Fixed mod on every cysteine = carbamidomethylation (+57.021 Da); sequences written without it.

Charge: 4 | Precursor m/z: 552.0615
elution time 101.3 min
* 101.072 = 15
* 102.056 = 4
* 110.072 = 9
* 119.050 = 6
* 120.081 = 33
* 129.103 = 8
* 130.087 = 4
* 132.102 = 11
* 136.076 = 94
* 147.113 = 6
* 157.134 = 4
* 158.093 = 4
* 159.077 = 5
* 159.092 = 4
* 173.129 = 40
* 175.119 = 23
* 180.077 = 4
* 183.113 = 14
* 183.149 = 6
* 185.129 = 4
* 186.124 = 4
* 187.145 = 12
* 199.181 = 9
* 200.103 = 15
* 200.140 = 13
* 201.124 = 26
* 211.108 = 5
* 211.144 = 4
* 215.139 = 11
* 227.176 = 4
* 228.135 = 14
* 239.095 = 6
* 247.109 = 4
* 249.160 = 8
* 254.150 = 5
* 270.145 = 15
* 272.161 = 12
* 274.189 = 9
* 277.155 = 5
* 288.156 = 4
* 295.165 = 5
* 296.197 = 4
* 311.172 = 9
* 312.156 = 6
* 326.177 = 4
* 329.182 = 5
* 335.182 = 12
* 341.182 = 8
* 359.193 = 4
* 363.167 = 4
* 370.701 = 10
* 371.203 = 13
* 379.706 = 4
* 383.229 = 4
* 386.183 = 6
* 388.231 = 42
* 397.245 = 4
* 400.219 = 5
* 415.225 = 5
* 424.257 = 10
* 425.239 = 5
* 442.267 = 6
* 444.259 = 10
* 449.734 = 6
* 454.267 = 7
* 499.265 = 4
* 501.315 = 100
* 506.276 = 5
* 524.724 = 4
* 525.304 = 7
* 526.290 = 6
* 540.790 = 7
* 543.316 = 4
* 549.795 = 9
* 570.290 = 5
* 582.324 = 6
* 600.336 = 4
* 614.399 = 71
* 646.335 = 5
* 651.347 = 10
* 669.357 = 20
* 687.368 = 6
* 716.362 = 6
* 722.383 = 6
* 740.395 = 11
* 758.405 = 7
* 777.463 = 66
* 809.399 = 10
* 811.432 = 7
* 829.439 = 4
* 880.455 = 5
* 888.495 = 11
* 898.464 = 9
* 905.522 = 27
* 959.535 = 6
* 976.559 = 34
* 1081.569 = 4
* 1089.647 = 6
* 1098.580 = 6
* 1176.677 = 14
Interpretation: QVTITGSAASISLAQYLINVR [99%]
Modified residues: none
Molecular formula: C97H165N27O31
Monoisotopic mass: 2204.2165 Da
Matched intensity: 76%
Species: Homo sapiens
Measured neutral mass: 2204.217 Da
Residues whose order the peaks leave open: Q1-V2, S10-I11
Fragment assignments: 101.072 = a1+, 136.076 = immonium Y, 157.134 = internal-LA-CO, 158.093 = y1-NH3+, 159.077 = internal-TG, 173.129 = internal-VT-CO, 175.119 = y1+, 183.113 = internal-VT-H2O, 185.129 = internal-LA, 187.145 = internal-TI-CO, 199.181 = internal-LI-CO, 200.103 = internal-AQ, 200.140 = a2+, 201.124 = internal-VT, 211.108 = b2-NH3+, 215.139 = internal-TI, 227.176 = internal-LI, 228.135 = b2+, 249.160 = internal-YL-CO, 254.150 = internal-ITG-H2O, 270.145 = internal-SIS-H2O, 272.161 = internal-ITG, 274.189 = y2+, 277.155 = internal-YL, 288.156 = internal-SIS, 311.172 = b3-H2O+, 312.156 = b3-NH3+, 329.182 = b3+, 359.193 = internal-ITGS, 363.167 = internal-AQY, 371.203 = y3-NH3+, 388.231 = y3+, 400.219 = internal-SLAQ, 424.257 = b4-H2O+, 425.239 = b4-NH3+, 442.267 = b4+, 501.315 = y4+, 525.304 = b5-H2O+, 526.290 = b5-NH3+, 543.316 = b5+, 582.324 = b6-H2O+, 600.336 = b6+, 614.399 = y5+, 669.357 = b7-H2O+, 687.368 = b7+, 740.395 = b8-H2O+, 758.405 = b8+, 777.463 = y6+, 811.432 = b9-H2O+, 829.439 = b9+, 888.495 = y7-NH3+, 898.464 = b10-H2O+, 905.522 = y7+, 959.535 = y8-NH3+, 976.559 = y8+, 1089.647 = y9+, 1098.580 = b12-H2O+, 1176.677 = y10+

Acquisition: The sample under study is from Homo sapiens. Sample details: material: bladder tissue; method: LC-MS/MS, Q Exactive HF. Proteins were cut into peptides with trypsin. Ions fragmented via HCD.